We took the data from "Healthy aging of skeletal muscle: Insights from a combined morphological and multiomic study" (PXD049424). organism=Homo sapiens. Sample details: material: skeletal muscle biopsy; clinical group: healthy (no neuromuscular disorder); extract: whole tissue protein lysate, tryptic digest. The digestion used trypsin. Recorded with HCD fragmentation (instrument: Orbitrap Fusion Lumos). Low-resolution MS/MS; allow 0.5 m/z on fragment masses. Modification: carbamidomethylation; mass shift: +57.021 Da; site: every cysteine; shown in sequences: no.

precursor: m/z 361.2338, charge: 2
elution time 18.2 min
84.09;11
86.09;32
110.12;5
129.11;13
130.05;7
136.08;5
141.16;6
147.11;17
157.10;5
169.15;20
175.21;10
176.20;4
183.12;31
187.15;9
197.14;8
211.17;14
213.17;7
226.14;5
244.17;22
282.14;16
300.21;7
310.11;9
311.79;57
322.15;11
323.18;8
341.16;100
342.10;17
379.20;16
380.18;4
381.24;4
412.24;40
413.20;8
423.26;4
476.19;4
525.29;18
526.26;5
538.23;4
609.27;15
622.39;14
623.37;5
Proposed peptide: VPLAPPK (99%)
Mods: none; Chemical formula: C35H60N8O8; Calculated mass: 720.4534 Da; Taxon: Homo sapiens; Neutral mass: 720.453 Da
Interpreted peaks: 341.16 = y3, 311.79 = y6²⁺, 412.24 = y4, 86.09 = Imm-L/I, 244.17 = y2, 169.15 = a2, 525.29 = y5, 147.11 = y1, 282.14 = a3, 622.39 = y6, 129.11 = y1-H2O, 310.11 = b3, 413.20 = y4+i, 197.14 = b2, 526.26 = y5+i, 226.14 = y2-H2O, 623.37 = y6+i, 381.24 = b4